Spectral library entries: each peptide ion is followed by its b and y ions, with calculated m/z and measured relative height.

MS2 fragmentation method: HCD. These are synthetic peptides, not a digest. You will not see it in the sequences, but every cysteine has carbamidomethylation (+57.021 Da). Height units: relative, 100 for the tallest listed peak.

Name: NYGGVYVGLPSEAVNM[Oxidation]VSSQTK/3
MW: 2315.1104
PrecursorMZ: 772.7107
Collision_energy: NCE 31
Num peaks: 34
147.113 58 y1
248.160 20 y2
278.114 58 b2
325.179 4 y6++
335.135 17 b3
376.219 6 y3
392.156 42 b4
398.697 3 y7++
455.719 12 y8++
463.251 65 y4
491.225 37 b5
540.771 10 y10++
550.283 81 y5
648.809 3 y12++
649.352 38 y6
654.288 24 b6
697.335 52 y13++
753.357 23 b7
753.877 5 y14++
782.388 6 y15++
796.387 35 y7
810.378 19 b8
910.430 100 y8
923.462 25 b9
991.499 3 y19++
1009.498 37 y9
1080.535 29 y10
1107.547 2 b11
1209.578 10 y11
1296.610 7 y12
1393.663 38 y13
1406.695 2 b14
1520.738 1 b15
1563.768 4 y15

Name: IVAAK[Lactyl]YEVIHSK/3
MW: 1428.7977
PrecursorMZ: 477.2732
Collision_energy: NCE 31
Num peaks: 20
147.113 57 y1
213.160 70 b2
234.145 41 y2
284.197 14 b3
292.182 22 y5++
355.234 7 b4
371.204 71 y3
438.235 20 y7++
484.288 42 y4
538.293 17 y8++
555.350 12 b5
573.811 27 y9++
583.356 45 y5
609.330 70 y10++
658.864 15 y11++
712.399 47 y6
718.413 2 b6
875.462 100 y7
1075.578 19 y8
1217.652 7 y10

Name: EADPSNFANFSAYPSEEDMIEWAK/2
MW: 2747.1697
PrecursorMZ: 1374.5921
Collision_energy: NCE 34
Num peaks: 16
147.113 15 y1
218.150 20 y2
404.229 34 y3
533.272 48 y4
614.242 20 b6
646.356 23 y5
761.310 16 b7
777.396 26 y6
832.347 15 b8
892.423 12 y7
1021.466 16 y8
1150.509 11 y9
1334.593 100 y11
1497.657 23 y12
1568.694 13 y13
1655.726 24 y14

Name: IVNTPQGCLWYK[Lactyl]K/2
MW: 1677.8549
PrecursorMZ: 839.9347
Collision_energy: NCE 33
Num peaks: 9
147.113 34 y1
213.160 100 b2
327.203 58 b3
347.229 68 y2
428.250 17 b4
510.292 65 y3
696.372 56 y4
809.456 12 y5
1026.508 15 y7

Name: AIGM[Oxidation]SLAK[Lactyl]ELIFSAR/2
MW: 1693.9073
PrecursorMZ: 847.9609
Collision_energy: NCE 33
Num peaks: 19
175.119 30 y1
185.128 46 b2
242.150 30 b3
246.156 100 y2
333.188 22 y3
389.185 8 b4
476.217 8 b5
480.257 39 y4
589.301 3 b6
593.341 21 y5
706.425 27 y6
725.387 2 b13++
727.390 2 y12++
835.467 42 y7
989.497 4 b9
1035.583 61 y8
1106.620 100 y9
1219.704 32 y10
1306.737 56 y11

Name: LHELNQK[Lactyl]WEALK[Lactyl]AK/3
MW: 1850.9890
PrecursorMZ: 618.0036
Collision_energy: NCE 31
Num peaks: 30
147.113 100 y1
218.150 20 y2
247.142 4 b4++
251.150 30 b2
266.179 2 y4++
301.697 1 y5++
304.164 9 b5++
368.193 1 b6++
380.193 43 b3
418.266 24 y3
459.258 18 y7++
468.251 15 b7++
493.277 18 b4
531.350 20 y4
559.316 5 y8++
561.291 5 b8++
602.387 49 y5
607.320 20 b5
623.346 1 y9++
661.330 5 b10++
680.367 2 y10++
731.430 50 y6
735.378 50 b6
853.449 1 b13++
917.509 67 y7
935.495 29 b7
1117.625 1 y8
1121.574 4 b8
1250.616 1 b9
1321.654 1 b10